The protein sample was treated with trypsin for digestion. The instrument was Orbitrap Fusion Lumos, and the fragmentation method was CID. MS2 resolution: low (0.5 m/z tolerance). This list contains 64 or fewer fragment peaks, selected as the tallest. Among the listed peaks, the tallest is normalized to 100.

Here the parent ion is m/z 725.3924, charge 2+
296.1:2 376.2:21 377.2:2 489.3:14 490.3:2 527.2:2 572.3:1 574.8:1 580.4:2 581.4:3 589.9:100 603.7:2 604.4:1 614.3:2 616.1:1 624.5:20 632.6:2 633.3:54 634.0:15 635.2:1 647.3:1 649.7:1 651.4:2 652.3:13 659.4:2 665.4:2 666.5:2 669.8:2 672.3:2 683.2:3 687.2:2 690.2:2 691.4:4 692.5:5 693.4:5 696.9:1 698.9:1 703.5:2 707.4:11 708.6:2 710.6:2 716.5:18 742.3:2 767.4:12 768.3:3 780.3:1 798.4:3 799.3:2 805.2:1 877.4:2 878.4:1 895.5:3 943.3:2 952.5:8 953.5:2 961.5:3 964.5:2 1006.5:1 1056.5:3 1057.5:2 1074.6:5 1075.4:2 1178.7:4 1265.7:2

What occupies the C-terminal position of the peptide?
That is lysine (K).

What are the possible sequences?
IASPEGQDYLK[+229.1629] (prob. 0.99)

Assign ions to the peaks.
[(376.2, "y1+"), (377.2, "y1+ isotope"), (489.3, "y2+"), (490.3, "y2+ isotope"), (589.9, "y8++"), (624.5, "y9-H2O++"), (633.3, "y9++"), (652.3, "y3+"), (665.4, "b7-H2O+"), (683.2, "b7+"), (716.5, "precursor-H2O++"), (767.4, "y4+"), (768.3, "y4+ isotope"), (798.4, "b8+"), (877.4, "y5-H2O+"), (895.5, "y5+"), (952.5, "y6+"), (953.5, "y6+ isotope"), (961.5, "b9+"), (1056.5, "b10-H2O+"), (1074.6, "b10+"), (1075.4, "b10+ isotope"), (1178.7, "y8+")]